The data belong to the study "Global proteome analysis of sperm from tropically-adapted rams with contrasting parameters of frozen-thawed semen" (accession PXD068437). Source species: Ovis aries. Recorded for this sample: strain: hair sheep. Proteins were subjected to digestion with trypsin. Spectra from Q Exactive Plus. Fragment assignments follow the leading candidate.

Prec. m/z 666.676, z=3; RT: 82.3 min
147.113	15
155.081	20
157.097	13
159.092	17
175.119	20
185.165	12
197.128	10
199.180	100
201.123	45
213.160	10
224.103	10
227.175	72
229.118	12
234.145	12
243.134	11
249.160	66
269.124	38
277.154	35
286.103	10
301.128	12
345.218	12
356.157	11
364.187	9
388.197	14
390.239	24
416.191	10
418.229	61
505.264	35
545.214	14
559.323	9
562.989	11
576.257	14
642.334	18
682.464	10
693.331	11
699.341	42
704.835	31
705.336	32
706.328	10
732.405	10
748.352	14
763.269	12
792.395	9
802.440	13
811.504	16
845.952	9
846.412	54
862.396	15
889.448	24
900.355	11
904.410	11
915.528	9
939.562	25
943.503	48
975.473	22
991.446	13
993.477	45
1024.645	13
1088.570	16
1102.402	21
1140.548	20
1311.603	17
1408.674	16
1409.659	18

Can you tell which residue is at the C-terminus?
Residue: lysine (K).

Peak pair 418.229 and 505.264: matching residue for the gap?
The step is 87.035; serine (S) has residue mass 87.032 and matches it.

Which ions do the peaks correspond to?
199.180 [a2] | 227.175 [b2] | 249.160 [LY-28 internal] | 418.229 [y4] | 846.412 [y8] | 201.123 [LS internal] | 993.477 [y9] | 699.341 [y7] | 269.124 [PGN internal] | 505.264 [y5] | 277.154 [LY internal] | 705.336 [y13(2+) 13C] | 704.835 [y13(2+)] | 390.239 [b3] | 975.473 [y9-18] | 1140.548 [y10] | 155.081 [PG internal] | 1311.603 [y12] | 1408.674 [y13] | 147.113 [y1] | 748.352 [y14(2+)] | 234.145 [y2] | 356.157 [SPGN internal] | 416.191 [PGNF internal] | 364.187 [YLS internal]

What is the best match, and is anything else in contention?
LLYLSPGNFFFGHSPSSK (very strong)